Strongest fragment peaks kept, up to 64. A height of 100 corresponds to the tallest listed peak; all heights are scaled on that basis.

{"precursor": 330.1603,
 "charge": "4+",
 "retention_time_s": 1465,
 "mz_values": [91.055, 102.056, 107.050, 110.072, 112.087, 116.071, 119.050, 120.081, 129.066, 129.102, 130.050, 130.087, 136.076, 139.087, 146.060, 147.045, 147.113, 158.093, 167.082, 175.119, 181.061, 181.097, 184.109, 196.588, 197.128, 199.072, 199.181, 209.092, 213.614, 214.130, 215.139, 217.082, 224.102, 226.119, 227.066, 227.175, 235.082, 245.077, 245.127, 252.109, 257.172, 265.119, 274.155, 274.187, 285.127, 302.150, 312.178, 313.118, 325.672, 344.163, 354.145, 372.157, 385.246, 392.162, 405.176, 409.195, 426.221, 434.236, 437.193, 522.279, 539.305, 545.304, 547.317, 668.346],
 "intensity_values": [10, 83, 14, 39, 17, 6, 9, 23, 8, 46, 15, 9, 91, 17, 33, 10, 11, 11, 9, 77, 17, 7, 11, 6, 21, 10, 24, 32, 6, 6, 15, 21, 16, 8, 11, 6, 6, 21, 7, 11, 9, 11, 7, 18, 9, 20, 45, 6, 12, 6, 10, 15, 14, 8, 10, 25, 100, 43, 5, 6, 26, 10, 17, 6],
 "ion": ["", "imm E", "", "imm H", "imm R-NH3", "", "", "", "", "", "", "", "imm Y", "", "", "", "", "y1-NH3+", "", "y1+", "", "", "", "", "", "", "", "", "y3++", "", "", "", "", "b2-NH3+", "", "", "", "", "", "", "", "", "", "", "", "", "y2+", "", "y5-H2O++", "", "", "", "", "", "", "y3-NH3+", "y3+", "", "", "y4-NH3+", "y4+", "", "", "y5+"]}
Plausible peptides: {"NKYEDEINHR": 0.99}
Chemical formula: C55H84N18O20 | Protein: Keratin, type II cytoskeletal 7 (KRT7, P08729)

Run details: The biological source of the sample is Homo sapiens. Recorded for this sample: material: cell line; strain: OVCAR5. The proteins had been digested by trypsin. How were the ions fragmented? By HCD.